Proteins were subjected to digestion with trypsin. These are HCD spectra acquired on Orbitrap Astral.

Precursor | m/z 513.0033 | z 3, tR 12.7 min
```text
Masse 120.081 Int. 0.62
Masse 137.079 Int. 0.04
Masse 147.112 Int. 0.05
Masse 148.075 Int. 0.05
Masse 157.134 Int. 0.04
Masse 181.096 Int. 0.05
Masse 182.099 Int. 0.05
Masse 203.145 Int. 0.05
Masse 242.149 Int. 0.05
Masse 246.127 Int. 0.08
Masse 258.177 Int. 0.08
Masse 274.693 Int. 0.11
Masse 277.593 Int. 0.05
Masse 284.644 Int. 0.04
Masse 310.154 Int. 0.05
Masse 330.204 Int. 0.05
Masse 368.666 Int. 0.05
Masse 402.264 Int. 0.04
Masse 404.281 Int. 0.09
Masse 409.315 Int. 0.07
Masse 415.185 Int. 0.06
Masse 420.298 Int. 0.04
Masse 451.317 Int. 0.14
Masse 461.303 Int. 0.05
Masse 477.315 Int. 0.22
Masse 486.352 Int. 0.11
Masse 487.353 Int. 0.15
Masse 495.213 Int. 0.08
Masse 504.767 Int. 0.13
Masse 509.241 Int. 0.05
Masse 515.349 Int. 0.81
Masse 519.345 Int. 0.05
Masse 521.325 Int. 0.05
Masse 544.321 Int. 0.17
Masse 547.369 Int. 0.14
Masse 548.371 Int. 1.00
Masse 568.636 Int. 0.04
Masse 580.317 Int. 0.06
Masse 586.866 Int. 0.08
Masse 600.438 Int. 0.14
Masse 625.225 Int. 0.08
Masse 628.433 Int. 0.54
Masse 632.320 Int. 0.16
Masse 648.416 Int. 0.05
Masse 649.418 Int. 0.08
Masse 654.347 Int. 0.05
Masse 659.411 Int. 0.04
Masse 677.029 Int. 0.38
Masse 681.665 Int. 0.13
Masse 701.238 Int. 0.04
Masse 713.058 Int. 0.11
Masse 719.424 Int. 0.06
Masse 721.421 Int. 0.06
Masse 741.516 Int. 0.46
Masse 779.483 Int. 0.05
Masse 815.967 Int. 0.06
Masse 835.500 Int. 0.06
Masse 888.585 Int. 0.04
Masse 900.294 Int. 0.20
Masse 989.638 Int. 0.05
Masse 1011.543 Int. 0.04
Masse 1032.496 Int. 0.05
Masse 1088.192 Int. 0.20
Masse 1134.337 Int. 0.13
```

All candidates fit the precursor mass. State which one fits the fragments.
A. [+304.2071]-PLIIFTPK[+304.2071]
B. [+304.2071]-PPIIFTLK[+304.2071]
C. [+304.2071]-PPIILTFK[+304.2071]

A

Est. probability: 99%
Fragment matches:
- y1 +K[+304.2071], 451.317
- y2 +P, 548.371
- y3 +T, 649.418
- b1 +[+304.2071]-P, 402.264
- b2 +L, 515.349
- b3 +I, 628.433
- b4 +I, 741.516
- b5 +F, 888.585
- b6 +T, 989.638
- a2, 487.353
- a3, 600.438
- imm(F), 120.081